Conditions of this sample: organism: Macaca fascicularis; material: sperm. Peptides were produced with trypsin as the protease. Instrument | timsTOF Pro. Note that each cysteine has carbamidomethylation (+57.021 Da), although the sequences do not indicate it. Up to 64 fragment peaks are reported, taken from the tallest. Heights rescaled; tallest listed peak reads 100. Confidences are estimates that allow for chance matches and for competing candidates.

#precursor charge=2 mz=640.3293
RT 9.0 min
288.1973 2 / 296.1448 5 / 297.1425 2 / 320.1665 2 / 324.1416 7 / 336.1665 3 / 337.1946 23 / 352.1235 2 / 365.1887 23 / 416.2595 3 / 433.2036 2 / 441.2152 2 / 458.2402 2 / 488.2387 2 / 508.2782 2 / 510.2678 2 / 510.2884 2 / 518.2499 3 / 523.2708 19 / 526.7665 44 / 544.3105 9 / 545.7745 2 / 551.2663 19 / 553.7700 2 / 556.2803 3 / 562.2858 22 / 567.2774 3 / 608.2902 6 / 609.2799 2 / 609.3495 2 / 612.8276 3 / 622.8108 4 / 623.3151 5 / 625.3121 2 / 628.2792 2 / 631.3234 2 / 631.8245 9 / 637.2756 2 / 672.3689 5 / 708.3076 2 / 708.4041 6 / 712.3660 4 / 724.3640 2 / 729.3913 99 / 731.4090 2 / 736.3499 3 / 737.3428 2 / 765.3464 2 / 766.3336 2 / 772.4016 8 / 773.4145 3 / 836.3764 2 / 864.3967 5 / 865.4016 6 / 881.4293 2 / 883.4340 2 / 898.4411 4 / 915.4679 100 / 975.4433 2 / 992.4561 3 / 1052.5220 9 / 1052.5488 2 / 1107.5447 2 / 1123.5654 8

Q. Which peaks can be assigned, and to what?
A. y2 +IR = 288.1973; y3 +Q = 416.2595; y4 +Q = 544.3105; y5 +Q = 672.3689; y6 +G = 729.3913; y7 +W = 915.4679; y7^2 = 458.2402; y8 +H = 1052.5220; y8^2 = 526.7665; y9 +A = 1123.5654; y9^2 = 562.2858; b4 = 365.1887; b5 +W = 551.2663; b6 +G = 608.2902; b7 +Q = 736.3499; b8 +Q = 864.3967; b9 +Q = 992.4561; y6-NH3 = 712.3660; y7-NH3 = 898.4411; y8-NH3^2 = 518.2499; y9-NH3^2 = 553.7700; b9-NH3 = 975.4433; a4 = 337.1946; a5 = 523.2708; prec-H2O^2 = 631.3234; prec-NH3^2 = 631.8245; int(HW-CO) = 296.1448; int(HW) = 324.1416

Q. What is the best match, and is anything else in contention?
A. GVAHWGQQQIR [0.99]

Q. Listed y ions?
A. y2, y3, y4, y5, y6, y7, y8 and y9.

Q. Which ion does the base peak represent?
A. At m/z 915.4679 the ion is y7, which denotes the last 7 residues (WGQQQIR), charge 1+.

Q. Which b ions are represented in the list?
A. b4, b5, b6, b7, b8 and b9.